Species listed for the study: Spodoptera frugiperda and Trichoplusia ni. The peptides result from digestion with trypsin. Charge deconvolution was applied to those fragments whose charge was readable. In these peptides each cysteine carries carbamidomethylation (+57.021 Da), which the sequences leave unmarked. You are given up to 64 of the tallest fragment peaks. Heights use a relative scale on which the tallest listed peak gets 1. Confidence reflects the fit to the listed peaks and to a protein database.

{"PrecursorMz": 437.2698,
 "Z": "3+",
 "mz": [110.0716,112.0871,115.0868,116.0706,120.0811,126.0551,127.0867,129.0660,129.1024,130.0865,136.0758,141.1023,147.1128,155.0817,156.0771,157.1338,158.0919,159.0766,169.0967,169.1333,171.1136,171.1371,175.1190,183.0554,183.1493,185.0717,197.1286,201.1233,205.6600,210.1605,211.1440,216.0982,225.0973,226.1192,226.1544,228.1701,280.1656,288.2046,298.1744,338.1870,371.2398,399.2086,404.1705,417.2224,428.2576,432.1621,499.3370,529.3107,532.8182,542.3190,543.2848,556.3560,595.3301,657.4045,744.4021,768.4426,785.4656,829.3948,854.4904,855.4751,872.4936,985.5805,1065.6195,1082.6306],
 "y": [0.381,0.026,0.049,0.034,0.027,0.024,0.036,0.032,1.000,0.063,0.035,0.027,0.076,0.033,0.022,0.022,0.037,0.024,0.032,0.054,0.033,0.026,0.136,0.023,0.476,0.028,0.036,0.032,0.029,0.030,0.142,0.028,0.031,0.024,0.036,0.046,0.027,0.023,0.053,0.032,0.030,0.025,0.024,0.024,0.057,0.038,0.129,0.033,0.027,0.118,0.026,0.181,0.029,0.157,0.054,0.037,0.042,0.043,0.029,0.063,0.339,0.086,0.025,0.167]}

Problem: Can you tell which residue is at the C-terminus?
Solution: Lysine (K)

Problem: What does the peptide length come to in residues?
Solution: 12 residues in total.

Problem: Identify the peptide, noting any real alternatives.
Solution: KVPISQTGPVRK, 99%

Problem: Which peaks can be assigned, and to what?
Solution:
- y1-H2O, 129.1024
- y8, 872.4936
- y5, 556.3560
- y10, 1082.6306
- y6, 657.4045
- b2-NH3, 211.1440
- y4, 499.3370
- y9, 985.5805
- y1, 147.1128
- y8-NH3, 855.4751
- y1-NH3, 130.0865
- PIS internal, 298.1744
- b2, 228.1701
- y7, 785.4656
- y7-NH3, 768.4426
- b2-H2O, 210.1605
- y8-H2O, 854.4904
- PIS-H2O internal, 280.1656
- y10-H2O++, 532.8182
- imm(R-NH3), 112.0871

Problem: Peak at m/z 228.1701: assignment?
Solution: The ion b2 accounts for m/z 228.1701: the first 2 residues (KV), charge 1+.

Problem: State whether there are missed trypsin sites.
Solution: The peptide has 2, after K1 and R11.

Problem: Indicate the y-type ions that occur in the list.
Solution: y1, y4, y5, y6, y7, y8, y9 and y10.

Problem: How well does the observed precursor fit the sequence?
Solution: The calculated value is m/z 437.2699, and the resulting error is -0.2 ppm.